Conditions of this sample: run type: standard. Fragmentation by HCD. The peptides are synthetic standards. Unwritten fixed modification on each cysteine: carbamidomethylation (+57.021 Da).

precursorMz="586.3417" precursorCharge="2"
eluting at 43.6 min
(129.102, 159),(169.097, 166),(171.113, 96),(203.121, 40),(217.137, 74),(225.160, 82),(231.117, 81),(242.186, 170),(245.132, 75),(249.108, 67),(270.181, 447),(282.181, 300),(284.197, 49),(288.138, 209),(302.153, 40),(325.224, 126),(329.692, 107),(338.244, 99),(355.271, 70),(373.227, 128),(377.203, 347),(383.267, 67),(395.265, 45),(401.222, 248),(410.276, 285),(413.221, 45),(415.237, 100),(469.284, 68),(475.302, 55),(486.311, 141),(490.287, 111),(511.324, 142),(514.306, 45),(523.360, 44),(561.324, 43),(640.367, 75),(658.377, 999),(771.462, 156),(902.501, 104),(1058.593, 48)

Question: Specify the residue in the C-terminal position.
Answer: That is glutamate (E).

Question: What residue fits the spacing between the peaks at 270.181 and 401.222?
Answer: Peak-to-peak difference 131.041; matches methionine (M), residue mass 131.040.

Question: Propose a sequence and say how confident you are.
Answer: LGVMLPAIKTE 0.99

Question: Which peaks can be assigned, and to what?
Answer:
169.097	internal PA
171.113	b2
203.121	internal VM-CO
217.137	internal ML-CO
231.117	internal VM
242.186	a3
245.132	internal ML
249.108	y2
270.181	b3
282.181	internal LPA
288.138	internal GVM
329.692	y6++
373.227	a4
377.203	y3
395.265	internal LPAI
401.222	b4
410.276	internal PAIK
413.221	internal MLPA
486.311	a5
490.287	y4
511.324	internal PAIKT
514.306	b5
561.324	y5
640.367	y6-H2O
658.377	y6
771.462	y7
902.501	y8
1058.593	y10